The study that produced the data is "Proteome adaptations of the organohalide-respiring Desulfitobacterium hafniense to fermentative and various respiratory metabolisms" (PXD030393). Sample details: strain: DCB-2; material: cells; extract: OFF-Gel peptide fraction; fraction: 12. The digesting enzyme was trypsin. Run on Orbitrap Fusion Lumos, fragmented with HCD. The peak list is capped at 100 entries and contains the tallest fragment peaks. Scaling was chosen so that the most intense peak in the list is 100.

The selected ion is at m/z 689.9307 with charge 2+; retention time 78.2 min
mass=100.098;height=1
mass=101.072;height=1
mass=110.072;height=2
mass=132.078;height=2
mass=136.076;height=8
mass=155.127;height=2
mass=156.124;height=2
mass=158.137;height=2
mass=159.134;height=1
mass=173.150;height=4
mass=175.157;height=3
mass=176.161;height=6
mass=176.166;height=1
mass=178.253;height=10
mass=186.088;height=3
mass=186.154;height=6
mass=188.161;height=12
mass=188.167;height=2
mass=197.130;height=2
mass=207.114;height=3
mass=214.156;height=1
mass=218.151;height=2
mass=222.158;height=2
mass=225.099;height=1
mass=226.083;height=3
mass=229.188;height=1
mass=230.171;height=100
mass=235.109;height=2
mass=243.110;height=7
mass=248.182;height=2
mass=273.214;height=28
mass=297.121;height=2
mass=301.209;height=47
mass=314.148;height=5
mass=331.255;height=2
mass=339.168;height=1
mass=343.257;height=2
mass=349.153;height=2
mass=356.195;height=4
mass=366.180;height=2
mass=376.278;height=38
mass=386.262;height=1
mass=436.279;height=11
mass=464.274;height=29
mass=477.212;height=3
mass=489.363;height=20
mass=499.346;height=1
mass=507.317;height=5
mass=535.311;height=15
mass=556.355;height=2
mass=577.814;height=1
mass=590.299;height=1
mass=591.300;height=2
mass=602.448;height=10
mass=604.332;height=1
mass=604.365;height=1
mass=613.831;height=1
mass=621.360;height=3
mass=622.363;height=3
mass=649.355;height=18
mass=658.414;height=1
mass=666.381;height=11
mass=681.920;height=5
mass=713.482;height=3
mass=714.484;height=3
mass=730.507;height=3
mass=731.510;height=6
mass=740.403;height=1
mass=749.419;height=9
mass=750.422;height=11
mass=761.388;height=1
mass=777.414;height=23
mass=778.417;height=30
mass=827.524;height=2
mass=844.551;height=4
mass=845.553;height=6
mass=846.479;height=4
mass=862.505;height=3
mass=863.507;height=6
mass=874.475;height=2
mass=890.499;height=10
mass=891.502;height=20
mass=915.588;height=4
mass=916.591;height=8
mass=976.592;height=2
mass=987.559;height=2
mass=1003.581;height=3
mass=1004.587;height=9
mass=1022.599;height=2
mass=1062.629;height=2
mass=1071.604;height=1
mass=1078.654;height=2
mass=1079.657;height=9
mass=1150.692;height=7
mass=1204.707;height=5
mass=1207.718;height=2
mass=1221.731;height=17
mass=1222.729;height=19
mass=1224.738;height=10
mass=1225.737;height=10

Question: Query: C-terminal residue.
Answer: Residue: lysine (K).

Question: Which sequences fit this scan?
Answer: [+229.1629]-AYANQLIK[+229.1629], 0.99

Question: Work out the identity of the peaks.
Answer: imm(Q) = 101.072; imm(Y) = 136.076; cleaved tag = 230.171; a1 = 273.214; b1 = 301.209; int ANQ = 314.148; int YAN = 349.153; int NQL = 356.195; y1 = 376.278; a2 = 436.279; b2 = 464.274; int YANQ = 477.212; y2 = 489.363; a3 = 507.317; b3 = 535.311; y3 = 602.448; a4 = 621.360; b4 = 649.355; y4-NH3 = 713.482; y4 = 730.507; a5 = 749.419; b5 = 777.414; y5-NH3 = 827.524; y5 = 844.551; a6 = 862.505; b6 = 890.499; y6 = 915.588; b7 = 1003.581; y7 = 1078.654

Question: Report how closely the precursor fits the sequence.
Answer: Calculated m/z 689.9266 implies an error of +6.0 ppm.

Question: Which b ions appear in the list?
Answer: b1, b2, b3, b4, b5, b6 and b7.